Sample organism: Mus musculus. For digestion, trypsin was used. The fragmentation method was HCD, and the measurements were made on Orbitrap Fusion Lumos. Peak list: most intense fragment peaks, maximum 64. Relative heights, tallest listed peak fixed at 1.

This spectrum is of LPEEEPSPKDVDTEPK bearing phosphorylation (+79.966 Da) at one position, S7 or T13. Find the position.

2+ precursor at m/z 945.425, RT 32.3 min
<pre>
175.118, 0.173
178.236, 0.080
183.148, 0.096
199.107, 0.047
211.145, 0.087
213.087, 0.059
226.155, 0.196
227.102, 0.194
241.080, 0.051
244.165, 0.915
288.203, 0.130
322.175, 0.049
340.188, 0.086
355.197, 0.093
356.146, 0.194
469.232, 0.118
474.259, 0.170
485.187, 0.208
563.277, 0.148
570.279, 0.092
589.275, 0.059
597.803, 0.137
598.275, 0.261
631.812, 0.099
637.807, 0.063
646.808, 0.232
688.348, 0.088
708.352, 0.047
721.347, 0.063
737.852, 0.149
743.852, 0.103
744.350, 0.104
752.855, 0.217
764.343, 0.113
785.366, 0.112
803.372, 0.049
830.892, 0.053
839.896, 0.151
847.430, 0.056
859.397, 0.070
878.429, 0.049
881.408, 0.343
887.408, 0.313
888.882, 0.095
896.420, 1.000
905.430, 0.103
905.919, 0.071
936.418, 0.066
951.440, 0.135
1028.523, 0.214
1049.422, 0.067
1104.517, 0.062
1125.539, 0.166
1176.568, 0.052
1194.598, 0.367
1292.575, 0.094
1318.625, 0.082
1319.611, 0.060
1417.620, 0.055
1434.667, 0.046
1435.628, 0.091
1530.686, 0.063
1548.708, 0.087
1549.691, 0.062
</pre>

site: S7 | peptide: LPEEEPS(+79.97)PKDVDTEPK. Take y4 at 474.259, y6 at 688.348 and y9 at 1028.523: this evidence fits S7 and not T13.

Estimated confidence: 99%
Fragment matches: 183.148: a2, 199.107: PE-28 internal, 211.145: b2, 226.155: y2-18, 227.102: PE internal, 244.165: y2, 322.175: b3-18, 340.188: b3, 355.197: y3-18, 356.146: PEE internal, 469.232: b4, 474.259: y4, 485.187: PEEE internal, 570.279: a5, 589.275: y5, 597.803: y11-98^2, 598.275: b5, 688.348: y6, 764.343: b7-98, 785.366: y7-18, 803.372: y7, 839.896: y15-98^2, 888.882: y15^2, 896.420: precursor-98^2, 936.418: precursor-18^2, 1028.523: y9, 1104.517: b10-98, 1194.598: y11-98, 1292.575: y11, 1318.625: b12-98, 1548.708: b14-98